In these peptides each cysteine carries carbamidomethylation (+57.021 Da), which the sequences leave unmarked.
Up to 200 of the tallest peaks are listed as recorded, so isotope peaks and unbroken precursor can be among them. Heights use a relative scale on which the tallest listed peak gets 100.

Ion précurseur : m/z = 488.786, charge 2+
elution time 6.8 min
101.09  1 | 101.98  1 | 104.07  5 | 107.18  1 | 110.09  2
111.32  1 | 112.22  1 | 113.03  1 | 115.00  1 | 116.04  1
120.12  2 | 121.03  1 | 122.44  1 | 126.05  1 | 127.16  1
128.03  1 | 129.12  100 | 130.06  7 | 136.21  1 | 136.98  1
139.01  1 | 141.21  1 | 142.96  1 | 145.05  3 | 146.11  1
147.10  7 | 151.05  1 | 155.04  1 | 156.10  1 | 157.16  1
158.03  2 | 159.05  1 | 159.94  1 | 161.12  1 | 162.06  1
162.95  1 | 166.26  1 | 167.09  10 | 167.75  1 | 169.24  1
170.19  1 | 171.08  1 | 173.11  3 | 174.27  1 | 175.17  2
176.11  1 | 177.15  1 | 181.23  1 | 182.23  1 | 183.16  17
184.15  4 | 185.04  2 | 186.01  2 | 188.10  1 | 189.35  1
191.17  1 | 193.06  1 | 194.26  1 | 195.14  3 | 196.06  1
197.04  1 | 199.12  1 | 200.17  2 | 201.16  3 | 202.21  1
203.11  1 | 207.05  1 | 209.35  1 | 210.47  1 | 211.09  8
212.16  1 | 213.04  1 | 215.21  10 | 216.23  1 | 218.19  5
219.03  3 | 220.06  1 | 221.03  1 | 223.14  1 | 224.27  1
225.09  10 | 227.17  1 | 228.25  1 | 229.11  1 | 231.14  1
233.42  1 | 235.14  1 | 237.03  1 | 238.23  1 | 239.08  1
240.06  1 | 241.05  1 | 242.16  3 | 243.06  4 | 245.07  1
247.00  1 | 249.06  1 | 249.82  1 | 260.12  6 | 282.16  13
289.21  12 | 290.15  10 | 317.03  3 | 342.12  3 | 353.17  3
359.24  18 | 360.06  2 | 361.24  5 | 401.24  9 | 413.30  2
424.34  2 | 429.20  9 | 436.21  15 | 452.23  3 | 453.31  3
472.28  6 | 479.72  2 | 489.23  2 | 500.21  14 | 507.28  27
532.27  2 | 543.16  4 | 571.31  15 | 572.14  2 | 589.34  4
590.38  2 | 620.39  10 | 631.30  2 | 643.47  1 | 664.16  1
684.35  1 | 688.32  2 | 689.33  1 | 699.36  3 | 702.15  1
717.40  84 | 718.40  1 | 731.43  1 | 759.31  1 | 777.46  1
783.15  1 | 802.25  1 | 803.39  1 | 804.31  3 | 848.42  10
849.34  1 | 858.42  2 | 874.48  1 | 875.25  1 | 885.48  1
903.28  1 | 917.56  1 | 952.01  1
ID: KMPIAFAAK (firm, 99%)
Calculated mass: 975.5576 Da; Share of listed intensity explained: 55%; Backbone bonds with an ion: 8 of 8; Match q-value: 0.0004
Fragment matches:
ion	m/z
imm. M	104.07
y1-H2O	129.12
y1	147.10
y2-H2O	200.17
y2-NH3	201.16
y2	218.19
b2-H2O	242.16
b2-NH3	243.06
b2	260.12
y3	289.21
y7^2+	359.24
y4	436.21
b4-H2O	452.23
b4-NH3	453.31
y5	507.28
y6	620.39
y7-H2O	699.36
y7	717.40
y7 isotope	718.40
y8	848.42
y8 isotope	849.34

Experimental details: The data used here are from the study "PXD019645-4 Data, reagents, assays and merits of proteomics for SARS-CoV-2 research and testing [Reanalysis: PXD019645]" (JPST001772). For digestion, trypsin was used. Recorded on Orbitrap Fusion Lumos. Fragments were measured at unit resolution, so match them within 0.5 m/z.